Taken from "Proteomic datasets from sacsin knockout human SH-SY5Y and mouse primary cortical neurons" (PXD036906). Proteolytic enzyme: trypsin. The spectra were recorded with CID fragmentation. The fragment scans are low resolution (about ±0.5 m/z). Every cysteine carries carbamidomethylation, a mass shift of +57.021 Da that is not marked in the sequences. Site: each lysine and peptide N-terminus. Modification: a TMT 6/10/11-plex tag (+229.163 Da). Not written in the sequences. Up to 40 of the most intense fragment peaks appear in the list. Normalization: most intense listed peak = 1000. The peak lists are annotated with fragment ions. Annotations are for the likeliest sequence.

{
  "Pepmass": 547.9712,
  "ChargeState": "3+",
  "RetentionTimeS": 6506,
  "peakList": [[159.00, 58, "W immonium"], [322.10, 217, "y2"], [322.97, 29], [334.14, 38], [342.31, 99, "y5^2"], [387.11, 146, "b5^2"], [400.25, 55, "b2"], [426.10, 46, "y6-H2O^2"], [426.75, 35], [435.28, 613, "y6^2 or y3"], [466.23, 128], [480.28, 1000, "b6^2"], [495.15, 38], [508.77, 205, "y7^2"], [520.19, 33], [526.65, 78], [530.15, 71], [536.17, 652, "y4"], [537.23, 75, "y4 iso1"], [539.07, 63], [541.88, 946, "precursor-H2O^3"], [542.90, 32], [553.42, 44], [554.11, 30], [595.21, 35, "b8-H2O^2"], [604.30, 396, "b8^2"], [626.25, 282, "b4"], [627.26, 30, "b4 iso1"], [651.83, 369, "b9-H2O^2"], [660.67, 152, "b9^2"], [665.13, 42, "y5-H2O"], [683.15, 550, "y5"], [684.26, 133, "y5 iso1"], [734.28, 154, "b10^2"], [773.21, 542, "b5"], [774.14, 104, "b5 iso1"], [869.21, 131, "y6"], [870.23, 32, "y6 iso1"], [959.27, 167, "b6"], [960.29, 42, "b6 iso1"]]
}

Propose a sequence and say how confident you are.
GIPEFWFTIFR, firm

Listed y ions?
y2, y4, y5, y6 and y7.

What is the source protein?
Nucleosome assembly protein 1-like 4 (Nap1l4, Q78ZA7), residues 158 to 168.

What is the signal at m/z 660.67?
Peak at m/z 660.67, assigned b9^2: the first 9 residues (GIPEFWFTI), charge 2+.